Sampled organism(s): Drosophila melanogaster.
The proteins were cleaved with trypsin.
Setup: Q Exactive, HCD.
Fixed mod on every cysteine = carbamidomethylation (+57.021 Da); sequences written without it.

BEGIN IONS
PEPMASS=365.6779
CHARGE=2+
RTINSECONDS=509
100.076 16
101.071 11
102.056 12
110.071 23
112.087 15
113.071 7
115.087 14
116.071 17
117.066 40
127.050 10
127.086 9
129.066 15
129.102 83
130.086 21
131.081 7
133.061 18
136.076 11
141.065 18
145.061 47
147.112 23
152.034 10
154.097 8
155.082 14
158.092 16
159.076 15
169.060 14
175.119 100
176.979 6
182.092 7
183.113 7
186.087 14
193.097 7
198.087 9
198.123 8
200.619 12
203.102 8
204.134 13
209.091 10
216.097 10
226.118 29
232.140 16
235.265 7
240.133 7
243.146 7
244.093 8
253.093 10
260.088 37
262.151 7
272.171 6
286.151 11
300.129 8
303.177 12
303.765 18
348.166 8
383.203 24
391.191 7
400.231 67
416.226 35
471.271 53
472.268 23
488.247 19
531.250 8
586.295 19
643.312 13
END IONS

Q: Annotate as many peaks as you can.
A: 175.12 is y1, 303.18 is y2, 400.23 is y3, 471.27 is y4, 586.30 is y5, 643.31 is y6, 145.06 is b2, 260.09 is b3, 158.09 is y1-17, 286.15 is y2-17, 383.20 is y3-17, 127.05 is b2-18, 117.07 is a2, 244.09 is int GDA, 101.07 is imm(Q), 112.09 is imm(R-17)

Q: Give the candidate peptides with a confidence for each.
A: {"SGDAPQR": "99%"}